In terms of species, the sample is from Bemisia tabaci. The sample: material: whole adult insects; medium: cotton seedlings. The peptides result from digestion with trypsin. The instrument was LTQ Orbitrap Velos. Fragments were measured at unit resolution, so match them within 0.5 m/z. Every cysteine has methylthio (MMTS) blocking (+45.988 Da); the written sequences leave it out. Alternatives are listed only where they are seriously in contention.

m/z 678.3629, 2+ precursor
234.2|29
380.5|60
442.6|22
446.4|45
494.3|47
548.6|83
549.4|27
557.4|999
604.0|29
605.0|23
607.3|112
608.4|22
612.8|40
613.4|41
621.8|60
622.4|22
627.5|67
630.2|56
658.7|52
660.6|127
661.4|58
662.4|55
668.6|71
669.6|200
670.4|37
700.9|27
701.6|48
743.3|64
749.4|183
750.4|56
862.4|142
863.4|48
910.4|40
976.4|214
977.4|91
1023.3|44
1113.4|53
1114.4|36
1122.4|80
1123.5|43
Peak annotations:
y2 +SK 234.2
y4 +LV 446.4
y7 +SSE 749.4
y8 +L 862.4
y9 +N 976.4
y10 +H 1113.4
y10(2+) 557.4
y11(2+) +E 621.8
b4 494.3
b5 +L 607.3
b8 +SSE 910.4
b9 +L 1023.3
b10 +V 1122.4
y10-18(2+) 548.6
precursor-18(2+) 669.6
b5 M+1 608.4
y7 M+1 750.4
y8 M+1 863.4
y9 M+1 977.4
y10 M+1 1114.4
b10 M+1 1123.5
Rank 1: IEHNLSSELVSK
Estimated confidence: 99%
Mods: none
Explained intensity: 74%
Cleavages seen: 8 of 11
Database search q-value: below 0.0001
Neutral mass: 1354.711 Da
Stretches of unproven order: S6-E8, S11-K12